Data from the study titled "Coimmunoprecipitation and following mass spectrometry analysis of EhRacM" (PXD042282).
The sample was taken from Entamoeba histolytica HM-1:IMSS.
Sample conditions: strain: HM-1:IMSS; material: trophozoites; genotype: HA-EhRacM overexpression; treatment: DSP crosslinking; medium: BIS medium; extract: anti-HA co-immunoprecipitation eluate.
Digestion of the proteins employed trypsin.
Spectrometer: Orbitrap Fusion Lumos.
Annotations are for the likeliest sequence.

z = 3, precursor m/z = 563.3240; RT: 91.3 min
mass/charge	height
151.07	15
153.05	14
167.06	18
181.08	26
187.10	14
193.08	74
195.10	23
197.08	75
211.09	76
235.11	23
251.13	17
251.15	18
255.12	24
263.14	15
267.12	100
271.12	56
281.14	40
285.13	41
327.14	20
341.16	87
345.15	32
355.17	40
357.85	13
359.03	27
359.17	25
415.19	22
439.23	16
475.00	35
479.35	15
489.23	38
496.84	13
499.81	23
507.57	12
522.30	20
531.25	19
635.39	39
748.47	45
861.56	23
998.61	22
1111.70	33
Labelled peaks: a2+ (235.11) | y8++ (499.81) | y4+ (522.30) | y5+ (635.39) | y6+ (748.47) | y7+ (861.56) | y8+ (998.61) | y9+ (1111.70)
Peptide: FDNTVLHLLLAYIR (confidence 0.90)
Modified residues: none; Monoisotopic mass: 1686.9457 Da; Mass error: +2.6 ppm; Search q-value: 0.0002; Protein: Vesicle-fusing ATPase (EHI_004640, C4LYS4); Neutral mass: 1686.950 Da; Residues whose order the peaks leave open: F1-V5, A11-R14